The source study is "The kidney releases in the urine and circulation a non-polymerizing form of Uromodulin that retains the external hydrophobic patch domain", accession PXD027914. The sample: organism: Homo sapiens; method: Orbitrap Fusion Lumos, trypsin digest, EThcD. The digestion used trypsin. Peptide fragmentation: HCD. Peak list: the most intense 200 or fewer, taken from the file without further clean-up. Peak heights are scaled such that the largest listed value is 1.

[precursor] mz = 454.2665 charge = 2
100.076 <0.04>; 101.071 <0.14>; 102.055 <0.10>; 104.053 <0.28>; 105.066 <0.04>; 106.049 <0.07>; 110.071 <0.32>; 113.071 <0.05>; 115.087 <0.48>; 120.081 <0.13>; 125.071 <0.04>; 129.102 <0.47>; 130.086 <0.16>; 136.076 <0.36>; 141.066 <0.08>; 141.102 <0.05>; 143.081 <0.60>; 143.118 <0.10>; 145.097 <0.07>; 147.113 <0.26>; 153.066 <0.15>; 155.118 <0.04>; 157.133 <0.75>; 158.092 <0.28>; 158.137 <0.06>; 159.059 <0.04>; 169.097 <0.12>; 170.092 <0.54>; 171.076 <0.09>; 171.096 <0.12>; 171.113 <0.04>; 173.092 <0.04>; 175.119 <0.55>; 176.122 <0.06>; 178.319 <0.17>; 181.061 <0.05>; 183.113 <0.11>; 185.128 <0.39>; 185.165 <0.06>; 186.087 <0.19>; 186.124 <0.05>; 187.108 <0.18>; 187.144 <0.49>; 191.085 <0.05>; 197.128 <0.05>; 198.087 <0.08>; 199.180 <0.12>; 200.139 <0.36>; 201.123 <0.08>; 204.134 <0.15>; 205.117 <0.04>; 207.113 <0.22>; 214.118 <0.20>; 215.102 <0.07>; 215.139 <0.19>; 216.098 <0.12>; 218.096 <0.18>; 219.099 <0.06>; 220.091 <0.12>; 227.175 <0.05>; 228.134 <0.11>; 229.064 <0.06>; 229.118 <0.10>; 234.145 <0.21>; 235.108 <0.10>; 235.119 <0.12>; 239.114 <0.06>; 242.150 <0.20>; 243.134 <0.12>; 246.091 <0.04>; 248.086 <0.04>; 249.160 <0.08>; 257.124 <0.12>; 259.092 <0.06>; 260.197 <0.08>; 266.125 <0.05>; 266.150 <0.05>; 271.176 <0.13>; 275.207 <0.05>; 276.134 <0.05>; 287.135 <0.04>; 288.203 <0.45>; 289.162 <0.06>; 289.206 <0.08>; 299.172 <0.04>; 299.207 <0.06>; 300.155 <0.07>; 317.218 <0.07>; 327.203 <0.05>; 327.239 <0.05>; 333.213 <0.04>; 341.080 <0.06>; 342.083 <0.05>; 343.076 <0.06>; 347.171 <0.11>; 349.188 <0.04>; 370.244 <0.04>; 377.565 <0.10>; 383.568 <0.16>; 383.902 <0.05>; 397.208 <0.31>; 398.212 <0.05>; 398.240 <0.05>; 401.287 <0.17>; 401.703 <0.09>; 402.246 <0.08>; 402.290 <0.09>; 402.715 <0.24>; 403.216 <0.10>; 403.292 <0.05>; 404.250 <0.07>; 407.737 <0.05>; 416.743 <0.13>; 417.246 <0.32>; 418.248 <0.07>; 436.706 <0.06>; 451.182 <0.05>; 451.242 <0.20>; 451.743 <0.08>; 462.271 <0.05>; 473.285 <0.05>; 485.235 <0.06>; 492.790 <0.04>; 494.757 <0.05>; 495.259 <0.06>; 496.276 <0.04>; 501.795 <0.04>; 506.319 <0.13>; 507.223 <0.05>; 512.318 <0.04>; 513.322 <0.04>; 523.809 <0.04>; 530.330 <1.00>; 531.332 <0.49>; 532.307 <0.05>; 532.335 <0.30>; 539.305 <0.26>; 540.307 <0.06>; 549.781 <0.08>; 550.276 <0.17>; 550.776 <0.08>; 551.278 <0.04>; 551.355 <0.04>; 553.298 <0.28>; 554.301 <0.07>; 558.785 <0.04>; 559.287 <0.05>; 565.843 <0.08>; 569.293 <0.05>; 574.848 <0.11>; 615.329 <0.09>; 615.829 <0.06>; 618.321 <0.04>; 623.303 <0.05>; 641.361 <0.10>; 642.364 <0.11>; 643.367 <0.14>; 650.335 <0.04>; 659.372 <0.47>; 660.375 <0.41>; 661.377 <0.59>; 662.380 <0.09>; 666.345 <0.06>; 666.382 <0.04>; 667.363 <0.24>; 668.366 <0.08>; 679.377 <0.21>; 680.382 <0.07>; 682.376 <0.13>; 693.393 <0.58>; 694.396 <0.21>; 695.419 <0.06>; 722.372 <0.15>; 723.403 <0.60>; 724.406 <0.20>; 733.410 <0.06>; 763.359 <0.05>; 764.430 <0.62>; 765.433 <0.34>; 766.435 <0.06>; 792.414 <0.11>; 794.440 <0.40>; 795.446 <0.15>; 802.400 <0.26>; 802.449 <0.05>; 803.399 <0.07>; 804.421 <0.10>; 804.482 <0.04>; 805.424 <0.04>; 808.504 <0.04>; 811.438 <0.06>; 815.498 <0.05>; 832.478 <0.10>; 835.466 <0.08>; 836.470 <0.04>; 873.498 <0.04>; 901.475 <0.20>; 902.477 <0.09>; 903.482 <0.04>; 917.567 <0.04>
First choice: LAGLGVYSK (confident)
Modified residues: none; Monoisotopic mass: 906.5175 Da
Annotation:
| m/z | ion |
|---|---|
| 129.102 | y1-H2O |
| 130.086 | y1-NH3 |
| 136.076 | Y immonium |
| 147.113 | y1 |
| 157.133 | a2 |
| 158.137 | a2+i |
| 185.128 | b2 |
| 234.145 | y2 |
| 242.150 | b3 |
| 397.208 | y3 |
| 398.212 | y3+i |
| 496.276 | y4 |
| 553.298 | y5 |
| 554.301 | y5+i |
| 666.382 | y6 |
| 723.403 | y7 |
| 724.406 | y7+i |
| 794.440 | y8 |
| 795.446 | y8+i |